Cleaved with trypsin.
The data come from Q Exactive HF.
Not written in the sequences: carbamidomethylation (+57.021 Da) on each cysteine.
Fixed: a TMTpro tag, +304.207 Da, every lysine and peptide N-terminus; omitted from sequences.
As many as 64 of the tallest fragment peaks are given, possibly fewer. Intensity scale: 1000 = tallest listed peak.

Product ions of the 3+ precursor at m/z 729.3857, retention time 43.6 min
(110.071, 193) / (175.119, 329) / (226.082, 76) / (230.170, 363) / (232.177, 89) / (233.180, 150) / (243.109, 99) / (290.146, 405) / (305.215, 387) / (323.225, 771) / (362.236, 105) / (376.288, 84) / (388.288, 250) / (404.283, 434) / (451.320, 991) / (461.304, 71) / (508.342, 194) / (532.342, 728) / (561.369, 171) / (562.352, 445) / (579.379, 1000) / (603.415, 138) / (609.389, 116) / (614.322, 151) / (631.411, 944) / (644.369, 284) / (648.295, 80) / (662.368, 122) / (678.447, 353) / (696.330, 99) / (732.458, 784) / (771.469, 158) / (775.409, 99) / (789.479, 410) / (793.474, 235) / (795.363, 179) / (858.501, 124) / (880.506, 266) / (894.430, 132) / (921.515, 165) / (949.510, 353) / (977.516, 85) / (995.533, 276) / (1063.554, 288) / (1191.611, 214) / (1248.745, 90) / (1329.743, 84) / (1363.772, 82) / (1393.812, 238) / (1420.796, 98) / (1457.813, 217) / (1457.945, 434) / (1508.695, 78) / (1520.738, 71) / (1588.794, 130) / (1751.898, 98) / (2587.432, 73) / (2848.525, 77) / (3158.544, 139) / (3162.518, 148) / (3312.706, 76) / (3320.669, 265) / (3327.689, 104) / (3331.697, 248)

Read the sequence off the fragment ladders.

The precursor at m/z 729.3857, charge 3+, has a neutral mass of 2185.135 Da.

y series (read from the C-terminus; start 19.018, water plus a proton):
y1 451.320: +432.302 = K(+304.21)
y2 579.379: +128.059 = Q
y3 678.447: +99.068 = V
y4 793.474: +115.027 = D
y5 880.506: +87.032 = S
y6 995.533: +115.027 = D
Subtract the last y ion from the whole peptide (MH+): 1190.61 = a gap that this step does not resolve

Series: b; read from: N-terminus; start: a proton (1.007):
b1 404.283: +403.276 = V with the terminal +304.21
b2 532.342: +128.059 = Q
b3 631.411: +99.069 = V
b4 732.458: +101.047 = T
b5 789.479: +57.021 = G
b6 949.510: +160.031 = C(+57.02)
b7 1063.554: +114.044 = N
b8 1191.611: +128.057 = Q
b? 1508.695: +317.084 = a gap that this step does not resolve
Between the last b ion and the whole peptide (MH+ - H2O): 659.44 = a gap that this step does not resolve

The sequence assigned to this spectrum is VQVTGCNQDSDVQK, and its computed mass is 2185.129 Da.

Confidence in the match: 0.99
Ion assignments: {"243.109": "NQ internal", "305.215": "intact tag", "376.288": "a1", "404.283": "b1", "451.320": "y1", "532.342": "b2", "561.369": "y2-H2O", "562.352": "y2-NH3", "579.379": "y2", "603.415": "a3", "631.411": "b3", "678.447": "y3", "732.458": "b4", "771.469": "b5-H2O", "789.479": "b5", "793.474": "y4", "880.506": "y5", "921.515": "a6", "949.510": "b6", "977.516": "y6-H2O", "995.533": "y6", "1063.554": "b7", "1191.611": "b8", "1508.695": "b11"}